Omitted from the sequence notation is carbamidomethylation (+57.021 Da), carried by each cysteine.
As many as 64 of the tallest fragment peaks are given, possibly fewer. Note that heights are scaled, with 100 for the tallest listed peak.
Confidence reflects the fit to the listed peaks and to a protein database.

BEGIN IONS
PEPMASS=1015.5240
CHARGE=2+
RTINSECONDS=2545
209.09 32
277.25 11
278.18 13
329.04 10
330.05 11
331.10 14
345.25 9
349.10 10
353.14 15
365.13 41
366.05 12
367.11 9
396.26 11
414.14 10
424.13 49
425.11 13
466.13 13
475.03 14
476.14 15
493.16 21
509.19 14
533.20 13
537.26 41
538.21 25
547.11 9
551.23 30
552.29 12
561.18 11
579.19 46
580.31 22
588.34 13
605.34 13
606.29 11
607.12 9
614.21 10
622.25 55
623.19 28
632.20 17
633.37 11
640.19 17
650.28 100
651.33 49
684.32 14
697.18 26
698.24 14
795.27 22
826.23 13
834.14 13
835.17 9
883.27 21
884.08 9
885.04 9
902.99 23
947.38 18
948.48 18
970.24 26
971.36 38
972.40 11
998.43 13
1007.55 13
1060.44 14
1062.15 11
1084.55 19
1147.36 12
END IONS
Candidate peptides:
  LIGGTHAPSLISGEGFQSMK, probability 99%
Modified residues: none | Formula: C89H144N24O28S | Backbone bonds with an ion: 11 of 19 | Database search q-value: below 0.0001 | Source protein: Riboflavin biosynthesis protein RibD (ribD, P17618) | Neutral mass: 2029.033 Da
Assigned peaks: 209.09 -> b2-H2O | 278.18 -> y2 | 365.13 -> y3 | 366.05 -> y3 M+1 | 414.14 -> a5 | 424.13 -> b5-H2O | 425.11 -> b5-H2O M+1 | 476.14 -> y4-NH3 | 493.16 -> y4 | 551.23 -> a6 | 561.18 -> b6-H2O | 579.19 -> b6 | 580.31 -> b6 M+1 | 622.25 -> a7 | 632.20 -> b7-H2O | 640.19 -> y5 | 650.28 -> b7 | 651.33 -> b7 M+1 | 697.18 -> y6 | 698.24 -> y6 M+1 | 826.23 -> y7 | 883.27 -> y8 | 884.08 -> y8 M+1 | 947.38 -> b10 | 970.24 -> y9 | 1060.44 -> b11

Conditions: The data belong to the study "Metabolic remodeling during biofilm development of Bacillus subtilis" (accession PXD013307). Sampled organism(s): Bacillus subtilis subsp. subtilis NCIB 3610 = ATCC 6051 = DSM 10. Sample details: strain: NCIB 3610; material: pellicle biofilm cells; time: 32 h. Enzymatic digestion was performed using trypsin. Which fragmentation method? HCD. The fragment scans are low resolution (about ±0.5 m/z).